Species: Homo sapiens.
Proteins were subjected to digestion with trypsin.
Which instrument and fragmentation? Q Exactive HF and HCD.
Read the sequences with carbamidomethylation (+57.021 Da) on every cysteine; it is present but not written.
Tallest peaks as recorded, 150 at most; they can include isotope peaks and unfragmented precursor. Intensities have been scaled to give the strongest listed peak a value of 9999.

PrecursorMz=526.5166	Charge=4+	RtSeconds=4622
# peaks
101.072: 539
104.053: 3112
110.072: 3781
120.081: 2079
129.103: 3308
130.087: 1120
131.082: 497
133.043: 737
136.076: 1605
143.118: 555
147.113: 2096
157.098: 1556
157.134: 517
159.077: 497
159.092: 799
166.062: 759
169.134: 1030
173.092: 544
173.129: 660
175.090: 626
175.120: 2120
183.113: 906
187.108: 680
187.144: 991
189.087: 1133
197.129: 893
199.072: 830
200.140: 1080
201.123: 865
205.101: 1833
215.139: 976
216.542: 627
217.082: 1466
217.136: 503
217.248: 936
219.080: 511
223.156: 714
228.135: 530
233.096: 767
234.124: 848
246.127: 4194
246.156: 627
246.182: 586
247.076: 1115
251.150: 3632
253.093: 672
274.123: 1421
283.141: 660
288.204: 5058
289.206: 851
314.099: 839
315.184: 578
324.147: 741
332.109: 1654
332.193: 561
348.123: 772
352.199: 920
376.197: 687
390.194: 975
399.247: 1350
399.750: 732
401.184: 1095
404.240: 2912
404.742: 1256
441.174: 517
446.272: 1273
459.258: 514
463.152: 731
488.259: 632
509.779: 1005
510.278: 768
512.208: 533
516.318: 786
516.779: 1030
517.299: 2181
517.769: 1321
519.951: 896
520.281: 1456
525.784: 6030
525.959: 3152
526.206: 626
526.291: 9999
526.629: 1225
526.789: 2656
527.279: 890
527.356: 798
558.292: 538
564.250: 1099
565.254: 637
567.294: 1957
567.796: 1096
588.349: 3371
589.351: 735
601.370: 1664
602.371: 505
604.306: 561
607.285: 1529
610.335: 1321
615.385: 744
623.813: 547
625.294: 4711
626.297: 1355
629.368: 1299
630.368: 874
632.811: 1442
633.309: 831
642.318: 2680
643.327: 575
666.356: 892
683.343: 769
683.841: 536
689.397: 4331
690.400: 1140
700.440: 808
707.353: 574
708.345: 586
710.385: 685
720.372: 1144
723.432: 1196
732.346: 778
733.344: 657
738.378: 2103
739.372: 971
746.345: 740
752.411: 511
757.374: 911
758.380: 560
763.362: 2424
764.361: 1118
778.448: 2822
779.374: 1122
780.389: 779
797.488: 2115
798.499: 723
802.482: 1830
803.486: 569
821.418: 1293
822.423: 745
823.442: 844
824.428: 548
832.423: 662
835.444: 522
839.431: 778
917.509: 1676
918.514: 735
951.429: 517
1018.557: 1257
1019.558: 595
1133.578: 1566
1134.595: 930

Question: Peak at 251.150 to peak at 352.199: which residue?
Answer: The gap equals 101.049 and corresponds to threonine (T), which has a residue mass of 101.048.

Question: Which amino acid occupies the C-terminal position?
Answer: Lysine, i.e. K.

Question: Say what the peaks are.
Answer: 147.113: y1 +K; 446.272: y4 +NGK; 588.349: y6 +AA; 689.397: y7 +T; 802.482: y8 +L; 917.509: y9 +D; 459.258: y9++; 1018.557: y10 +T; 509.779: y10++; 1133.578: y11 +D; 567.294: y11++; 632.811: y12++ +M; 683.343: y13++ +T; 251.150: b2 +LH; 352.199: b3 +T; 625.294: b6 +TGD; 738.378: b7 +L; 839.431: b8 +T; 129.103: y1-H2O; 130.087: y1-NH3; 558.292: y11-H2O++; 623.813: y12-H2O++; 607.285: b6-H2O; 720.372: b7-H2O; 821.418: b8-H2O; 223.156: a2; 710.385: a7; 314.099: int DTD-H2O; 332.109: int DTD; 348.123: int TMD; 463.152: int MDTD; 104.053: imm(M); 110.072: imm(H); 510.278: y10++ isotope; 567.796: y11++ isotope; 589.351: y6 isotope; 626.297: b6 isotope; 633.309: y12++ isotope; 683.841: y13++ isotope; 690.400: y7 isotope; 803.486: y8 isotope; 822.423: b8-H2O isotope; 918.514: y9 isotope; 1019.558: y10 isotope

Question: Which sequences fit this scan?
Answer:
1. LHTTGDLTMDTDLTAANGKK: 0.99

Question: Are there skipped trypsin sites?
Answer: Number missed: 1, directly after K19.

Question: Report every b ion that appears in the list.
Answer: b2, b3, b6, b7 and b8.